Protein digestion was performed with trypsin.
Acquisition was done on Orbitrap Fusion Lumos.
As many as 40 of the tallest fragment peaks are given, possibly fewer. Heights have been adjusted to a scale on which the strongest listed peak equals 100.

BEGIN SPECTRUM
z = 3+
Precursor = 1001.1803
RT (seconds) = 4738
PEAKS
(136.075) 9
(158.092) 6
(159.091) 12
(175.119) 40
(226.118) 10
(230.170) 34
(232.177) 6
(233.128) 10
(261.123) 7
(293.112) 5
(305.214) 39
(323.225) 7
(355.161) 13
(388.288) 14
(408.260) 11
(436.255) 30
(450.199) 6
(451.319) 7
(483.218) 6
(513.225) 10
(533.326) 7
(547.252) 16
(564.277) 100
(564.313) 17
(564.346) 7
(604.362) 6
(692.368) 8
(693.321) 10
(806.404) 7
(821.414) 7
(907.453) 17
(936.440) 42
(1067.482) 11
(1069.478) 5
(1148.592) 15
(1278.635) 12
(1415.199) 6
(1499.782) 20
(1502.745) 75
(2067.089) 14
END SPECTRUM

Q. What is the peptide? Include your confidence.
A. {"(+304.21)-MQQEN(+0.98)MK(+304.21)PQEQLTLEPYER": "99%"}

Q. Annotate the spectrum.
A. 136.075 immonium Y; 158.092 y(1)-NH3; 175.119 y(1); 226.118 internal PQ; 233.128 internal PY-CO; 261.123 internal PY; 293.112 internal YE; 305.214 whole tag; 355.161 internal PQE; 408.260 a(1); 436.255 b(1); 450.199 y(3)-NH3; 483.218 internal PQEQ; 547.252 y(4)-NH3; 564.277 y(4); 564.313 b(2); 564.346 internal MK(+304.21); 692.368 b(3); 693.321 y(5); 806.404 y(6); 821.414 b(4); 907.453 y(7); 936.440 b(5); 1067.482 b(6); 1148.592 y(9); 1499.782 b(7); 1502.745 y(12)

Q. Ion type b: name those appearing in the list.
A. b1, b2, b3, b4, b5, b6 and b7.

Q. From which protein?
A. rRNA 2'-O-methyltransferase fibrillarin (Fbl, P35550), residues 292 to 310.